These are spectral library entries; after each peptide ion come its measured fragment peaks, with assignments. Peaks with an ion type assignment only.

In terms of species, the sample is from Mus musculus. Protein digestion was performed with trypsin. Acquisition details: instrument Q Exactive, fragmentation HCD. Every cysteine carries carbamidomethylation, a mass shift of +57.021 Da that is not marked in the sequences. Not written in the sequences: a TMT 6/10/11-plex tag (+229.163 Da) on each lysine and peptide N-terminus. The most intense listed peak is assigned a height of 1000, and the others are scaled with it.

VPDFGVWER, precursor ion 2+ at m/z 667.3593
102.0555: 10 immonium E
112.0875: 24 immonium R-NH3
120.0812: 54 immonium F
157.1086: 12 y1-H2O
158.0926: 36 y1-NH3
159.0919: 148 immonium W
175.1193: 213 y1
205.0974: 10 internal FG
213.0874: 37 internal PD
230.1705: 1000 cleaved tag
287.1357: 23 y2-NH3
301.2441: 364 a1
304.1638: 26 y2
316.1295: 32 internal WE
329.2390: 311 b1
360.1566: 14 internal PDF
417.1771: 31 internal PDFG
473.2156: 45 y3-NH3
490.2425: 28 y3
516.2471: 29 internal PDFGV
541.3195: 127 b3
646.3303: 19 y5
688.3848: 11 b4
745.4094: 74 b5
776.3766: 15 y6-NH3
793.4000: 309 y6
816.4834: 35 a6
844.4786: 50 b6
908.4233: 16 y7
988.4603: 14 y8-NH3
1005.4806: 163 y8
Conf.: 99%

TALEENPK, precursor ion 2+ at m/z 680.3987
230.1701: 999 cleaved tag
303.2227: 146 a1
331.2175: 316 b1
374.2599: 107 a2
376.2753: 328 y1
384.2443: 45 b2-H2O
402.2546: 434 b2
455.3172: 29 y2-H2O
473.3282: 1000 y2
487.3441: 61 a3
515.3389: 287 b3
569.3618: 17 y3-H2O
570.3475: 46 y3-NH3
587.3708: 160 y3
616.3851: 64 a4
644.3809: 314 b4
671.3924: 48 precursor-H2O²⁺
698.4017: 48 y4-H2O
716.4125: 128 y4
745.4276: 67 a5
773.4232: 236 b5
845.4550: 89 y5
859.4705: 84 a6
869.4554: 33 b6-H2O
870.4467: 15 b6-NH3
887.4664: 303 b6
958.5403: 51 y6
1029.5750: 66 y7
Conf.: 99%

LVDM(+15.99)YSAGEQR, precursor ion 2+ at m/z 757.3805
101.0716: 49 immonium Q
102.0556: 37 immonium E
112.0876: 31 immonium R-NH3
136.0759: 219 immonium Y
158.0928: 100 y1-NH3
175.1192: 340 y1
230.1704: 1000 cleaved tag
286.1512: 120 y2-NH3
303.1778: 383 y2
315.2601: 228 a1
343.2546: 385 b1
414.3285: 86 a2
442.3230: 193 b2
529.3555: 62 a3
557.3503: 482 b3
640.3875: 107 b4-CH4SO
647.3108: 38 y6
725.3804: 497 precursor-CH4SO²⁺
803.4501: 73 b5-CH4SO
810.3739: 40 y7
890.4816: 70 b6-CH4SO
893.4121: 363 y8-CH4SO
1008.4370: 93 y9-CH4SO
1018.5418: 71 b8-CH4SO
1107.5072: 85 y10-CH4SO
1147.5854: 36 b9-CH4SO
Conf.: 99%

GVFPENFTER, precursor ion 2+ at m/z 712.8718
102.0554: 42 immonium E
112.0873: 62 immonium R-NH3
120.0810: 116 immonium F
157.1085: 32 y1-H2O
158.0923: 148 y1-NH3
175.1189: 410 y1
230.1701: 1000 cleaved tag
259.1963: 36 a1
287.1913: 133 b1
341.1452: 58 internal PEN
358.2649: 148 a2
386.2599: 160 b2
388.1815: 30 y3-NH3
405.2088: 75 y3
505.3369: 42 a3
533.3286: 179 b3
666.3204: 80 y5
759.4222: 58 b5
873.4625: 68 b6
892.4156: 62 y7
1039.4813: 31 y8
Conf.: 98%

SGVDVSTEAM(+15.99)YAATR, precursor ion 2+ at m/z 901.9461
112.0872: 22 immonium R-NH3
136.0759: 137 immonium Y
158.0926: 98 y1-NH3
175.1192: 286 y1
230.1704: 714 cleaved tag
259.1404: 133 y2-NH3
289.2076: 111 a1
317.2023: 208 b1
330.1776: 46 y3-NH3
374.2241: 208 b2
418.2419: 52 y4
445.2982: 211 a3
473.2927: 240 b3
560.3227: 24 a4
564.2778: 25 y5-NH3
581.3039: 69 y5
588.3195: 1000 b4
659.3920: 62 a5
664.3425: 60 y6-CH4SO
687.3886: 194 b5
735.3774: 149 y7-CH4SO
774.4227: 136 b6
857.4625: 78 b7-H2O
864.4241: 50 y8-CH4SO
869.9449: 988 precursor-CH4SO²⁺
875.4640: 70 b7
965.4686: 50 y9-CH4SO
976.5106: 46 a8
1004.5093: 98 b8
1052.4999: 109 y10-CH4SO
1075.5526: 96 b9
1151.5697: 311 y11-CH4SO
1158.5806: 85 b10-CH4SO
1266.5938: 73 y12-CH4SO
1267.6062: 77 y12-CH4SO M+1
1321.6519: 26 b11-CH4SO
1509.7013: 25 b13-H2O
Conf.: 99%

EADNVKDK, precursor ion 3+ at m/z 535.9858
230.1701: 1000 cleaved tag
331.2183: 187 a1
359.2124: 239 b1
376.2751: 699 y1
424.7839: 47 y3²⁺
430.2498: 94 b2
473.2921: 54 y2-H2O
474.3185: 76 y4²⁺
491.3022: 147 y2
522.8270: 49 y5-NH3²⁺
531.3395: 339 y5²⁺
545.2767: 522 b3
558.3254: 42 b6²⁺
615.8395: 274 b7²⁺
624.3723: 120 y7²⁺
659.3191: 167 b4
686.4028: 56 internal DNVK
730.3904: 50 a5
758.3876: 85 b5
Conf.: 99%